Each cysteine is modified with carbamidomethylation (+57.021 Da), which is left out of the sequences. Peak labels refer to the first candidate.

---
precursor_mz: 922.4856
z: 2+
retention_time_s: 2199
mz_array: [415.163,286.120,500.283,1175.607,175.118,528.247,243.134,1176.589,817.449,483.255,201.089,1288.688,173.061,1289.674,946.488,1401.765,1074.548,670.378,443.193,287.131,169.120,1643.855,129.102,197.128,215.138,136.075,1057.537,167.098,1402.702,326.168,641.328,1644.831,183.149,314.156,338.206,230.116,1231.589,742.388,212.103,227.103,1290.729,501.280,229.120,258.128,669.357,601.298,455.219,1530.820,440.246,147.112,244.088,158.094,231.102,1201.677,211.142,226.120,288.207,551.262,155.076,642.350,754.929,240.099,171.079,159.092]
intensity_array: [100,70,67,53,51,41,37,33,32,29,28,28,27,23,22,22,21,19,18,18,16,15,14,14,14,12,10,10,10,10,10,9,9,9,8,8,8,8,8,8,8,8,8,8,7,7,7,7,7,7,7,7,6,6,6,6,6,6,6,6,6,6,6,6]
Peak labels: 175.118 -> y1, 500.283 -> y4, 670.378 -> y6, 817.449 -> y7, 946.488 -> y8, 1074.548 -> y9, 1175.607 -> y10, 1288.688 -> y11, 1401.765 -> y12, 443.193 -> b4, 669.357 -> b6, 1231.589 -> b11, 158.094 -> y1-NH3, 287.131 -> y2-NH3, 483.255 -> y4-NH3, 1057.537 -> y9-NH3, 314.156 -> b3-H2O, 326.168 -> PVE internal, 338.206 -> LE[-18.0106]L internal
First choice: M[+15.9949]ALE[-18.0106]LLTQEFGIPVER, probability 45%; anything else, probability 55%
Neutral mass: 1842.957 Da

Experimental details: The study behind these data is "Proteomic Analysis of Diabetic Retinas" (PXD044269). Biological source: Mus musculus. Sample details: strain: C57BL/6J; material: retina; extract: global proteome (no glycan enrichment). Digestion of the proteins employed trypsin. Instrument of acquisition: LTQ Orbitrap Velos.